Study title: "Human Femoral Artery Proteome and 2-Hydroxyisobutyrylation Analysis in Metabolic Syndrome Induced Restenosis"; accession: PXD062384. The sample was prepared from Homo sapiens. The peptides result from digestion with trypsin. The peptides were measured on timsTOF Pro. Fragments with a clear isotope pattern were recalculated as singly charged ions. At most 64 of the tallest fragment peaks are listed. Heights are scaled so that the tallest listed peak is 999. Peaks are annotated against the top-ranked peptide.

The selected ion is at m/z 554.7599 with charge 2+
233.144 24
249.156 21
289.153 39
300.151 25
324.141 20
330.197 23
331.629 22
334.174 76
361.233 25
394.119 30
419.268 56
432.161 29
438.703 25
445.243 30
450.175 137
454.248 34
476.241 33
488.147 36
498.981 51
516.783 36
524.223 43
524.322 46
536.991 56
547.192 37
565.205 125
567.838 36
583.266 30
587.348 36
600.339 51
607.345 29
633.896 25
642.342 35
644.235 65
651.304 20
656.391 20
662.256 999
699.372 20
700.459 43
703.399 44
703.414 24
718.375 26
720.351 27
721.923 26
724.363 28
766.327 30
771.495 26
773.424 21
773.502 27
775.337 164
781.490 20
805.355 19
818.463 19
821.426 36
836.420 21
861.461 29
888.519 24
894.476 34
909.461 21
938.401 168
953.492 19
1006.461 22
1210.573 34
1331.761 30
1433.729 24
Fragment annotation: 450.175 = y3 | 565.205 = y4 | 662.256 = y5 | 331.629 = y5^2 | 775.337 = y6 | 938.401 = y7 | 334.174 = b3 | 432.161 = y3-H2O | 547.192 = y4-H2O | 644.235 = y5-H2O
Suggested sequence: AVYLPN[Deamidated]C[Carbamidomethyl]DR [0.99]
Chemical formula: C47H73N13O16S
Calculated mass: 1107.5019 Da
Matched intensity: 53%
Protein match: Insulin-like growth factor-binding protein 5 (IGFBP5, P24593)
Position in protein: 213-221
Species: Homo sapiens
Neutral mass: 1107.505 Da
Order taken from the database: A1-V2, C7-R9